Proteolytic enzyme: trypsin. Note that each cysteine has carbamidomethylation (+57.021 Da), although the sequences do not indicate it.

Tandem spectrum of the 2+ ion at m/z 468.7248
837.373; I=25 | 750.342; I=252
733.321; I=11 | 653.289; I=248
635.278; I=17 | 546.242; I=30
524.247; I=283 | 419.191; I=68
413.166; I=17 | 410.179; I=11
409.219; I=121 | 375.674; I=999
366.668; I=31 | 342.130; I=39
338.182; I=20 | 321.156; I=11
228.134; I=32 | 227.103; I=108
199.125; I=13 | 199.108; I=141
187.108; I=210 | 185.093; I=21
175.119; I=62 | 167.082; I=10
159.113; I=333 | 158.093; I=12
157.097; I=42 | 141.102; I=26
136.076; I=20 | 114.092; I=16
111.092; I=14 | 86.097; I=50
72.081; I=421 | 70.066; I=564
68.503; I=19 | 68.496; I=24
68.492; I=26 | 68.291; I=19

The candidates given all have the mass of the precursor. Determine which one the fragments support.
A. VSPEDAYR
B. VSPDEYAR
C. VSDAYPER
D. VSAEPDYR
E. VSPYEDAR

A
b and y ions that find a matching peak: 10 for A, 8 for B, 6 for C, 7 for D and 7 for E.

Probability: 99%
Identified fragments: 70.066 [immonium P] | 72.081 [immonium V] | 136.076 [immonium Y] | 157.097 [internal SP-CO] | 158.093 [y1-NH3+] | 159.113 [a2+] | 167.082 [internal SP-H2O] | 175.119 [y1+] | 185.093 [internal SP] | 187.108 [b2+] | 199.108 [internal PE-CO] | 227.103 [internal PE] | 321.156 [y2-NH3+] | 338.182 [y2+] | 342.130 [internal PED] | 366.668 [y6-H2O++] | 375.674 [y6++] | 409.219 [y3+] | 413.166 [internal PEDA] | 419.191 [y7++] | 524.247 [y4+] | 635.278 [y5-H2O+] | 653.289 [y5+] | 733.321 [y6-NH3+] | 750.342 [y6+] | 837.373 [y7+]